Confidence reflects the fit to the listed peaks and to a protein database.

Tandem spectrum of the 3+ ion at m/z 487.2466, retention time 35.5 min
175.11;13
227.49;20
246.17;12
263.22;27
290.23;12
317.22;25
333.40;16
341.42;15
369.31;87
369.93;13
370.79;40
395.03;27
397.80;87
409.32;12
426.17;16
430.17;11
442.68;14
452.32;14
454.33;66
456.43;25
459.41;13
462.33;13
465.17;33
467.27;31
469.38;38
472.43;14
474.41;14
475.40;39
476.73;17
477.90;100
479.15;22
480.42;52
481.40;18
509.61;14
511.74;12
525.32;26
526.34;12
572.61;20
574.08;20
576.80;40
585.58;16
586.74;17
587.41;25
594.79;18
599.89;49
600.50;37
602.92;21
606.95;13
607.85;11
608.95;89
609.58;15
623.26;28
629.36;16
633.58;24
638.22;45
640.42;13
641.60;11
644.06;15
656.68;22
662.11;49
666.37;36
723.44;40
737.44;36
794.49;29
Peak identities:
y1 +R: 175.11
y2 +A: 246.17
y3 +A: 317.22
y4 +H: 454.33
y5 +A: 525.32
y5++: 263.22
y6 +D: 640.42
y7 +P: 737.44
y7++: 369.31
y8 +G: 794.49
y8++: 397.80
y11++ +TAW: 576.80
y12++ +L: 633.58
y13++ +G: 662.11
b4: 409.32
b5 +A: 480.42
b6 +W: 666.37
b7 +G: 723.44
b11++: 572.61
b3-H2O: 290.23
b5-H2O: 462.33
b9-H2O++: 459.41
a5: 452.32
b5 M+1: 481.40
Peptide: HGLTAWGPDAHAAR (prob. 0.99)
Calculated monoisotopic mass: 1458.7116 Da | Precursor mass error: +4.3 ppm | Backbone bonds with an ion: 13 of 13 | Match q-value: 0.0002 | Protein's organism: Acidithiobacillus caldus

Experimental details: This one is from Acidithiobacillus caldus. The sample: strain: DSM 8584; genome: GCF_000175575.2; setting: axenic continuous culture, 38 °C; medium: Mackintosh basal salt medium with 5 mM potassium tetrathionate, pH 2.0. Cleavage enzyme: trypsin. Instrument = LTQ Orbitrap Elite; fragmentation = CID. The fragment scans are low resolution (about ±0.5 m/z).